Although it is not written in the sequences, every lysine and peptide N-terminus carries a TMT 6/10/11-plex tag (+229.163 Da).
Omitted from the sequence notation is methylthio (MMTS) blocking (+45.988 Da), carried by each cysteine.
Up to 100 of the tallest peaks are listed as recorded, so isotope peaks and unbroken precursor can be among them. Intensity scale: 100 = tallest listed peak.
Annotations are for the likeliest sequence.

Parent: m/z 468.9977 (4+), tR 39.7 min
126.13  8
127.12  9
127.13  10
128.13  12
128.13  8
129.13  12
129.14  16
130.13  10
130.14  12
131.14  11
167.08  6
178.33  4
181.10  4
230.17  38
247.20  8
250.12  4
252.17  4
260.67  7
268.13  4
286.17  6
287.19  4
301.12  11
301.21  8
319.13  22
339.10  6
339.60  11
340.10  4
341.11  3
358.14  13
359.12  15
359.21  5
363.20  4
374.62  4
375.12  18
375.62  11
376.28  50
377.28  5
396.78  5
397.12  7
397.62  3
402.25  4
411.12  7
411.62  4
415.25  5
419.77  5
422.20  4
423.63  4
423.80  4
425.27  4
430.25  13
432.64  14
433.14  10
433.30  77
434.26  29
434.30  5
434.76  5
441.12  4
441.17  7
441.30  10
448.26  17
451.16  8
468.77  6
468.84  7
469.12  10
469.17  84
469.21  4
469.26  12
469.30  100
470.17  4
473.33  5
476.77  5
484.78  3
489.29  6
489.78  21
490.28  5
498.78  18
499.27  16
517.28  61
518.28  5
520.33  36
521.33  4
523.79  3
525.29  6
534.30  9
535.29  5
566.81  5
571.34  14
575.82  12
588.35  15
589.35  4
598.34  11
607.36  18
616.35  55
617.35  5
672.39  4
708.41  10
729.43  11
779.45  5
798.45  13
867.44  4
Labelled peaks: 376.28: y1 +K, 433.30: y2 +G, 520.33: y3 +S, 260.67: y3++, 607.36: y4 +S, 708.41: y5 +T, 779.45: y6 +A, 359.21: b1 +E, 430.25: b2 +A, 517.28: b3 +S, 616.35: b4 +V, 729.43: b5 +L, 589.35: y4-H2O, 523.79: y9-H3PO4++, 499.27: b3-H2O, 598.34: b4-H2O, 798.45: b6-H3PO4, 402.25: a2, 588.35: a4, 230.17: cleaved tag, 126.13: tag reporter, 127.12: tag reporter, 127.13: tag reporter, 128.13: tag reporter, 128.13: tag reporter, 129.13: tag reporter, 129.14: tag reporter, 130.13: tag reporter, 130.14: tag reporter, 131.14: tag reporter, 377.28: y1 M+1, 434.30: y2 M+1, 518.28: b3 M+1, 521.33: y3 M+1, 617.35: b4 M+1
Ranked matches:
1. EASVLS[+79.9663]PTATSSGK | 0.95
Chemical formula: C71[13C]8H136N17[15N]2O30P
Calculated mass: 1871.9647 Da
Precursor error: -1.6 ppm
Backbone bonds with an ion: 11 of 13
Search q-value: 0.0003
Source protein: Nascent polypeptide-associated complex subunit alpha, muscle-specific form (Naca, P70670)
Location: 1739-1752
Protein's organism: Mus musculus
Neutral mass: 1871.962 Da

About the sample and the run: The biological material was derived from Mus musculus. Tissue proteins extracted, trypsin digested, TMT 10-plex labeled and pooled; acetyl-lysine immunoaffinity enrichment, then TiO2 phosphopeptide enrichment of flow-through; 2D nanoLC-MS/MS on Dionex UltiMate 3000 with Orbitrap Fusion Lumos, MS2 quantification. Experimental condition: strain: C57BL/6J; material: quadriceps muscle; extract: TiO2 phosphopeptide enrichment (acetyl-lysine flow-through); sex: female; mixed groups: young, aged, aged + Corylin, pooled reference. The sample was digested using trypsin. Mass spectrometer: Orbitrap Fusion Lumos.